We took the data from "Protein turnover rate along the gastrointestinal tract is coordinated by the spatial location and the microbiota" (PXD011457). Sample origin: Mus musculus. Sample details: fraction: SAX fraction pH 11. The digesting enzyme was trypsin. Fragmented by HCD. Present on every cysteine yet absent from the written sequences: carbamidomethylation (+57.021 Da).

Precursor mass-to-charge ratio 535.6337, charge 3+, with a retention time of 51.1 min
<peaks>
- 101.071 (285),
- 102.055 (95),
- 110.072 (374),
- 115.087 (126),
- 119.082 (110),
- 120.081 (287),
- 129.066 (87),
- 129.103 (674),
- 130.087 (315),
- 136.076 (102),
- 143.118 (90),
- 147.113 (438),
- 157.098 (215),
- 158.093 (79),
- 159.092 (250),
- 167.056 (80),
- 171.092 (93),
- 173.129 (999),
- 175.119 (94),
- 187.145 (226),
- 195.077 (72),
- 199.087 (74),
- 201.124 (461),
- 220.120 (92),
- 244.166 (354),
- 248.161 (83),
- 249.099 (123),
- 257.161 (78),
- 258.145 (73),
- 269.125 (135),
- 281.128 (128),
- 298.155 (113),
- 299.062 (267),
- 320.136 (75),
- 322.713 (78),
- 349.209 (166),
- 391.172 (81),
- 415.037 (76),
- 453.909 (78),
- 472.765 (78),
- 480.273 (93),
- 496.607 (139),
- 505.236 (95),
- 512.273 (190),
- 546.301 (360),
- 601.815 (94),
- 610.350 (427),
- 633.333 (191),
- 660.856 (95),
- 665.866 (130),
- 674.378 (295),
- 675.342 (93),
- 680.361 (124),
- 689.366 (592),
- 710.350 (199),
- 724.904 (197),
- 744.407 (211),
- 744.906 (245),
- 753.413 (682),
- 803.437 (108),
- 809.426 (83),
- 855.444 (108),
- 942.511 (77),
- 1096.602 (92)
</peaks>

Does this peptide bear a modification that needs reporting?
No, nothing to report.

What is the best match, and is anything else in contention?
VGTQFIRGISGGERK - almost certain, 99%

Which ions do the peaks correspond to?
147.113 y1+, 546.301 y5+, 633.333 y6+, 803.437 y8+, 480.273 y9++, 610.350 y11++, 674.378 y12++, 724.904 y13++, 753.413 y14++, 157.098 b2+, 258.145 b3+, 130.087 y1-NH3+, 942.511 y9-NH3+, 665.866 y12-NH3++, 744.407 y14-H2O++, 744.906 y14-NH3++, 129.103 a2+, 101.071 immonium Q, 102.055 immonium E, 120.081 immonium F

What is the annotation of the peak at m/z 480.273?
Peak at m/z 480.273, assigned y9++: the last 9 residues (RGISGGERK), charge 2+.

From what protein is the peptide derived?
Broad substrate specificity ATP-binding cassette transporter ABCG2 (Abcg2, Q7TMS5), residues 177 to 191.

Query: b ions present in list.
b2 and b3.